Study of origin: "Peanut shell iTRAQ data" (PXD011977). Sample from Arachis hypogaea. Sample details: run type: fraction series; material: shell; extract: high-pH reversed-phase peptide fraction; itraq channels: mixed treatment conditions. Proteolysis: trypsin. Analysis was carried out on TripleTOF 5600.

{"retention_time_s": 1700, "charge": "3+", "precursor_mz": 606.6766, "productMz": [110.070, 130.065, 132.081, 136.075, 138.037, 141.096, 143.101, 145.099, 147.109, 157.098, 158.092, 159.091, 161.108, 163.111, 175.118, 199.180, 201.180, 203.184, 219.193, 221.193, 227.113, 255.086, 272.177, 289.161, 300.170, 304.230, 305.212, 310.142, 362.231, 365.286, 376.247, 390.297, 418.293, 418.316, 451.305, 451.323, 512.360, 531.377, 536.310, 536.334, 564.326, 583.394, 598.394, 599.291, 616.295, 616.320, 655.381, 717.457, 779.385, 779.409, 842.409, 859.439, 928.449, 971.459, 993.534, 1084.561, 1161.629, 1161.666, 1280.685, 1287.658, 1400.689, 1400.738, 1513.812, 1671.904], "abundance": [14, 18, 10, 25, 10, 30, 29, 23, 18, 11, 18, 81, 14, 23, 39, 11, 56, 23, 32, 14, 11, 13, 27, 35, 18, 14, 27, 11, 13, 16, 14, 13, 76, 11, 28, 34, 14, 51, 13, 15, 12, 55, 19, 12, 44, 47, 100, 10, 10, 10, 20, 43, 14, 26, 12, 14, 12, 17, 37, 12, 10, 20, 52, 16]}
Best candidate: (itraq8)-LIWLESRPTEGGR
Confidence in the match: near certain, 99%
Modifications: an iTRAQ 8-plex tag on the N-terminus; Elemental formula: C74[13C]7H132N23[15N]O23; Precursor error: -1.2 ppm; Share of listed intensity explained: 33%; Bond coverage: 7 of 12; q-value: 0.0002; Residues the ladder does not order: L4-E5, S6-R7, P8-E10
What each peak is:
175.12,y1
289.16,y3
616.30,y6
859.44,y8
1287.66,y11
1400.74,y12
418.29,b1
531.38,b2
717.46,b3
158.09,y1-NH3
842.41,y8-NH3
971.46,y9-NH3
390.30,a1
159.09,Imm-W
305.21,whole tag